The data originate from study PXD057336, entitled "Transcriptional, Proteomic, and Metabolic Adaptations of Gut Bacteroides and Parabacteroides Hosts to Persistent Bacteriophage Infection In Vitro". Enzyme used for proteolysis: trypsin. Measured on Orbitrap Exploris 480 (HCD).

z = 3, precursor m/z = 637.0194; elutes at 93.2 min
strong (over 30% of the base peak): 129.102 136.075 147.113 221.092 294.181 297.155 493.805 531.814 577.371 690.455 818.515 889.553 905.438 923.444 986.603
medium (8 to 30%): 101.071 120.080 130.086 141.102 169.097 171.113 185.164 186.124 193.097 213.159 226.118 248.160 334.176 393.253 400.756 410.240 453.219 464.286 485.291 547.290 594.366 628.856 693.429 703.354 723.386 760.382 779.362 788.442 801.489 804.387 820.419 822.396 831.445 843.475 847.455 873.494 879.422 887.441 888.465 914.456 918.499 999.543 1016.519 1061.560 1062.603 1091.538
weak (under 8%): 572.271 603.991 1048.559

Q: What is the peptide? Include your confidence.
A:
- YGLGSKDTTPAQIIAVFK | 0.99

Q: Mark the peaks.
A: 136.075 (imm. Y); 493.805 (y9++); 923.444 (b9); 818.515 (y7); 690.455 (y6); 986.603 (y9); 577.371 (y5); 129.102 (y1-H2O); 294.181 (y2); 147.113 (y1); 221.092 (b2); 889.553 (y8); 297.155 (internal-PAQ); 905.438 (b9-H2O); 464.286 (y4); 169.097 (internal-PA); 101.071 (imm. Q); 141.102 (internal-PA-CO); 801.489 (y7-NH3); 873.494 (y17++); 485.291 (y9-NH3++); 334.176 (b3); 822.396 (b8); 120.080 (imm. F); 1091.538 (b11); 130.086 (y1-NH3); 410.240 (internal-PAQI); 393.253 (y3); 723.386 (b14++); 788.442 (y15++); 193.097 (a2); 804.387 (b8-H2O); 171.113 (internal-GL); 453.219 (b9-H2O++)

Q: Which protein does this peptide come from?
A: Pyruvate synthase (HMPREF2531_00456, A0A139LU53, Bacteroides intestinalis), residues 364 to 381; number of other genes with the same peptide: 1.

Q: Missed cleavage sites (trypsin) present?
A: Missed after K6; count 1.